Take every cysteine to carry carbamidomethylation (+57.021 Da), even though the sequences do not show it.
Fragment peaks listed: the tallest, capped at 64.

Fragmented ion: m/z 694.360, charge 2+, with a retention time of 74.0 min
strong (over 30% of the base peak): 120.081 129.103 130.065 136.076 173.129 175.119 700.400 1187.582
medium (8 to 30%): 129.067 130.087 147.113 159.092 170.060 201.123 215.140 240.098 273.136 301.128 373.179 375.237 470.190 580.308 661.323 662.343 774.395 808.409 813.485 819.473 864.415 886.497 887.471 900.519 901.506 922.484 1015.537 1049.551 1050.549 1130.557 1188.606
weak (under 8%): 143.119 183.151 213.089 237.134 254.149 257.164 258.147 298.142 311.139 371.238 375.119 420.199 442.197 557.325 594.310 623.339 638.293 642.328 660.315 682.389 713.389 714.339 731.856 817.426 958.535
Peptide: SLGDDSLPIDVTR [near certain]
PTMs: none
Chemical formula: C58H98N16O23
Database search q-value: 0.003
Measured neutral mass: 1386.705 Da
Order not shown by the fragments: S1-L2, P8-D10, V11-T12
Peak labels:
ion	m/z
y(1)+ +R	175.119
y(3)+ +VT	375.237
y(6)+ +PID	700.400
y(7)+ +L	813.485
y(8)+ +S	900.519
y(9)+ +D	1015.537
y(10)+ +D	1130.557
y(11)+ +G	1187.582
y(11)++	594.310
b(2)+ +SL	201.123
b(3)+ +G	258.147
b(4)+ +D	373.179
y(6)-H2O+	682.389
y(12)-NH3++	642.328
b(5)-H2O+	470.190
a(2)+	173.129

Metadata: The protease here was trypsin. Instrument | Q Exactive HF.